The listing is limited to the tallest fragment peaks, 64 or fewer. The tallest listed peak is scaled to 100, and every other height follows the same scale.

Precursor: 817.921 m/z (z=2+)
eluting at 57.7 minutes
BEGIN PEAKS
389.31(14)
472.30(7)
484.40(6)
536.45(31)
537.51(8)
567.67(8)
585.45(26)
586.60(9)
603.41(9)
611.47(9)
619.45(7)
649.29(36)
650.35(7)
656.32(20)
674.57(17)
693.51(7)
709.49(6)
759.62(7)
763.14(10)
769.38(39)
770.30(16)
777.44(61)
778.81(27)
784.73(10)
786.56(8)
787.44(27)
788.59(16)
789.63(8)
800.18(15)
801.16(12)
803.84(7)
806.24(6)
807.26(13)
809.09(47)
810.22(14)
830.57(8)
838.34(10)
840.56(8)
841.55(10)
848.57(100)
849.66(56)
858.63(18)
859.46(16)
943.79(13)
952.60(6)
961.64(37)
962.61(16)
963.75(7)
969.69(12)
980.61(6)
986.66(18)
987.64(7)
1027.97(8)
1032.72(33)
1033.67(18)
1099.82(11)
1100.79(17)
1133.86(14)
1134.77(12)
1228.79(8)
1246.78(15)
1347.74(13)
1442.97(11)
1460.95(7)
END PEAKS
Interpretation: ASDDLTALAQIM[+15.9949]TIR 0.99
PTMs: oxidation on M12
Formula: C68H119N19O25S
Matched intensity: 75%
Cleavages seen: 9 of 14
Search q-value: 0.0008
Neutral mass: 1633.827 Da
Stretches of unproven order: A1-L5, M12-T13
What each peak is:
y3 or b4	389.31
y8-H2O^2	472.30
b5-H2O	484.40
y4	536.45
y4 M+1	537.51
y10^2	567.67
b6-H2O	585.45
b6-H2O M+1	586.60
b6	603.41
y5	649.29
y5 M+1	650.35
b7-H2O	656.32
b7	674.57
b8-H2O	769.38
b8-H2O M+1	770.30
y6	777.44
b8	787.44
b8 M+1	788.59
precursor-H2O^2	809.09
y7-H2O or a9	830.57
b9-H2O	840.56
y7	848.57
y7 M+1	849.66
b9	858.63
y8	961.64
y8 M+1	962.61
b10-NH3	969.69
b10	986.66
b10 M+1	987.64
y9	1032.72
y9 M+1	1033.67
b11	1099.82
y10	1133.86
y10 M+1	1134.77
y11 or b12	1246.78
b13	1347.74
b14-H2O	1442.97
b14	1460.95

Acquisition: Taxonomy: Homo sapiens. Cleaved with trypsin. Fragment spectra were generated by CID and measured on LTQ Orbitrap Velos. The fragment scans are low resolution (about ±0.5 m/z).